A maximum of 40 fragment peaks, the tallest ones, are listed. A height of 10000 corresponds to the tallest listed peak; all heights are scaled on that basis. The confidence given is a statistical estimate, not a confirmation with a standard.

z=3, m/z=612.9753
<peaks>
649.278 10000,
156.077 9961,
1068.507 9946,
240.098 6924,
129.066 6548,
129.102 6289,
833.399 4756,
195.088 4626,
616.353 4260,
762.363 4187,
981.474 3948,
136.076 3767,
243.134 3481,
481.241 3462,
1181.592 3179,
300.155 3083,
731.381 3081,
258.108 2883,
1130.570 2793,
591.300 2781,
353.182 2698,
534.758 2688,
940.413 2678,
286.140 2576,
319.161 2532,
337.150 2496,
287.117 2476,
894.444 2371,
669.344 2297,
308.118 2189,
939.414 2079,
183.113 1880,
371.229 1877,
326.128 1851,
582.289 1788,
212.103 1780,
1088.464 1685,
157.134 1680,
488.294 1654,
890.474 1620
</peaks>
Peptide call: EQLEGVISSYDQANRK, probability 0.99
Modified residues: none | Formula: C77H125N23O29 | Theoretical neutral mass: 1835.9014 Da | Mass error: +1.5 ppm | Matched intensity: 46% | Measured neutral mass: 1835.904 Da | Stretches of unproven order: E1-Q2, L3-E4, G5-V6, A13-K16
Fragment assignments:
129.102  y1-H2O
136.076  immonium Y
240.098  b2-H2O
258.108  b2
286.140  int EGV
300.155  int LEG
353.182  b3-H2O
488.294  y4
534.758  y9²⁺
582.289  y10-H2O²⁺
591.300  y10²⁺
616.353  y5
669.344  y12²⁺
731.381  y6
894.444  y7
981.474  y8
1068.507  y9
1181.592  y10

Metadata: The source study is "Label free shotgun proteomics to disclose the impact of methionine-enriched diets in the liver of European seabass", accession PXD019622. Source species: Dicentrarchus labrax. Cleaved with trypsin. Measurements were performed with Q Exactive as the instrument.